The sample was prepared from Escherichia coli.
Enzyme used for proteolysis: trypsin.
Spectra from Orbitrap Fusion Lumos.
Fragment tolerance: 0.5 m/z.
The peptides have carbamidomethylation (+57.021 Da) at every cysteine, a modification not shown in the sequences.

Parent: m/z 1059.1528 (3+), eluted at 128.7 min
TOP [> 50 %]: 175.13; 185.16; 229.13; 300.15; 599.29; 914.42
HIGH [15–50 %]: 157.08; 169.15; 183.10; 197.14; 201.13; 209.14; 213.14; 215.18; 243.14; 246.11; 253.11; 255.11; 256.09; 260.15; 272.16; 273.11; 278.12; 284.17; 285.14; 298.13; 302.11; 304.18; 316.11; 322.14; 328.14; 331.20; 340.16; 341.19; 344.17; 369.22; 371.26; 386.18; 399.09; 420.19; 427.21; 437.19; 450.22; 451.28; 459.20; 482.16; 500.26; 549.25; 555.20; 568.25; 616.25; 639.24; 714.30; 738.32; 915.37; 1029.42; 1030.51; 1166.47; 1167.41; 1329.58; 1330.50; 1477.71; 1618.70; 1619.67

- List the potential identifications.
  DSHPMAVM(+15.99)CGITGALAAFYHDSLDVNNPR
Assignment confidence: almost certain

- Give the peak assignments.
  m/z 175.13: y1
m/z 272.16: y2
m/z 386.18: y3
m/z 500.26: y4
m/z 599.29: y5
m/z 300.15: y5++
m/z 714.30: y6
m/z 914.42: y8
m/z 1029.42: y9
m/z 1166.47: y10
m/z 1329.58: y11
m/z 1618.70: y14
m/z 340.16: b3
m/z 437.19: b4
m/z 568.25: b5
m/z 639.24: b6
m/z 738.32: b7
m/z 157.08: y1-H2O
m/z 255.11: y2-NH3
m/z 369.22: y3-NH3
m/z 482.16: y4-H2O
m/z 322.14: b3-H2O
m/z 915.37: y8 M+1
m/z 1030.51: y9 M+1
m/z 1167.41: y10 M+1
m/z 1330.50: y11 M+1
m/z 1619.67: y14 M+1

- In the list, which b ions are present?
  b3, b4, b5, b6 and b7.

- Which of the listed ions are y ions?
  y1, y2, y3, y4, y5, y6, y8, y9, y10, y11 and y14.

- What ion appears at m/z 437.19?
  m/z 437.19 represents b4, namely the first 4 residues (DSHP), charge 1+.